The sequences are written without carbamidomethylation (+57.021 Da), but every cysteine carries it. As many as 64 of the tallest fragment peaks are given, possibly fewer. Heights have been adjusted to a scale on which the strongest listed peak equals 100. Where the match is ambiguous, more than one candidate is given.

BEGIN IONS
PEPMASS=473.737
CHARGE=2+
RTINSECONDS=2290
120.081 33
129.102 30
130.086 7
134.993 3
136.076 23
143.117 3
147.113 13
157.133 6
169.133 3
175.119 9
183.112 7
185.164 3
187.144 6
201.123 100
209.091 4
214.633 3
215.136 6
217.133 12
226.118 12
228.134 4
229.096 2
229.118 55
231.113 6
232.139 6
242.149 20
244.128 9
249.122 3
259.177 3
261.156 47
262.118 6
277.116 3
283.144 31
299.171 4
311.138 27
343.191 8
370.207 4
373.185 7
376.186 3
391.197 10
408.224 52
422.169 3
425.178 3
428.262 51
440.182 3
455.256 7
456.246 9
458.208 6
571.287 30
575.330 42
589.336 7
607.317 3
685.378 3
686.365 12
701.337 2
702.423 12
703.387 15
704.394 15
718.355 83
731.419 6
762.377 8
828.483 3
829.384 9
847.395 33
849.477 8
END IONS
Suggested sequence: VQ[Deamidated]FYFNK, probability 99%
Modified residues: deamidation on Q2
Chemical formula: C47H63N9O12
Calculated monoisotopic mass: 945.4596 Da
Protein's organism: Homo sapiens
Neutral mass: 945.459 Da
Matched peaks: 120.08 imm. F, 129.10 y1-H2O, 130.09 y1-NH3, 136.08 imm. Y, 147.11 y1, 201.12 a2, 229.12 b2, 244.13 y2-NH3, 249.12 int(Q[Deamidated]F-CO), 261.16 y2, 262.12 int(FN), 277.12 int(Q[Deamidated]F), 283.14 int(FY-CO), 311.14 int(FY), 376.19 b3, 391.20 y3-NH3, 408.22 y3, 440.18 int(Q[Deamidated]FY), 458.21 int(FYF), 571.29 y4, 718.36 y5, 847.40 y6

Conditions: The biological material was derived from Homo sapiens. Enzyme used for proteolysis: trypsin. Fragmentation was carried out by HCD.